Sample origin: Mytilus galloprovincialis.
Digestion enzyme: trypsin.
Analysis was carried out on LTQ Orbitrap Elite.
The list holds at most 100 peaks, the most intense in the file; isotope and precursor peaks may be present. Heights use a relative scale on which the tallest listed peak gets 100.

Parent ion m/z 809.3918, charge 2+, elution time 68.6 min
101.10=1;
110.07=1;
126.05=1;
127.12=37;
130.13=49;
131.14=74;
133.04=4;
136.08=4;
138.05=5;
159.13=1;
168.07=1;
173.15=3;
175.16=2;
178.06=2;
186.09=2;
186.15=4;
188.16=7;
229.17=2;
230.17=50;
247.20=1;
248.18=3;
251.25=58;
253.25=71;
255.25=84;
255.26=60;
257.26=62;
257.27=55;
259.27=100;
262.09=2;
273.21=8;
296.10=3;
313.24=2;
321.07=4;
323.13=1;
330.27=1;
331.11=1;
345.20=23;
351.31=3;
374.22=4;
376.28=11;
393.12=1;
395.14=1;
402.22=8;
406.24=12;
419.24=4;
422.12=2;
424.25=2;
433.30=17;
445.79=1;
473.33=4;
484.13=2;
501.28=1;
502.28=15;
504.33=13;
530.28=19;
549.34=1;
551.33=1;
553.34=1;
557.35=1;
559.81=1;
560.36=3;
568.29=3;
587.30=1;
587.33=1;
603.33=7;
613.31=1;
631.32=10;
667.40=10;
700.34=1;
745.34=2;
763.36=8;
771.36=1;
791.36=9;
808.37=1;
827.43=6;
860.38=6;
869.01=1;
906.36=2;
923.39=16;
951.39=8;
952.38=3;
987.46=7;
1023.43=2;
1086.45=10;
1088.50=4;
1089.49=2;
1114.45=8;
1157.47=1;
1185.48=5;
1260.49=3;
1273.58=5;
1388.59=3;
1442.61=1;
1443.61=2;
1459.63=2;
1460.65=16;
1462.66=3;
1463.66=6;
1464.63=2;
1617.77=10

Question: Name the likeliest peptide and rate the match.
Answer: [TMT6plex]-DGQTC[Carbamidomethyl]C[Carbamidomethyl]YAGK[TMT6plex] [99%]

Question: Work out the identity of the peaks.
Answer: tag reporter (127.12); tag reporter (130.13); tag reporter (131.14); Imm-C(cam) (133.04); Imm-Y (136.08); tag ion (230.17); b1+ (345.20); a2+ (374.22); y1+ (376.28); b2+ (402.22); y2+ (433.30); a3+ (502.28); y3+ (504.33); b3+ (530.28); a4+ (603.33); b4-H2O+ (613.31); b4+ (631.32); y4+ (667.40); a5+ (763.36); b5+ (791.36); y5+ (827.43); a6+ (923.39); b6+ (951.39); y6+ (987.46); a7+ (1086.45); y7+ (1088.50); b7+ (1114.45); b8+ (1185.48); y9+ (1273.58); p+ (1617.77)

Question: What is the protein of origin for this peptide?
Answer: Granulins domain-containing protein (MGAL_10B088499, A0A8B6H4V6), residues 487 to 496.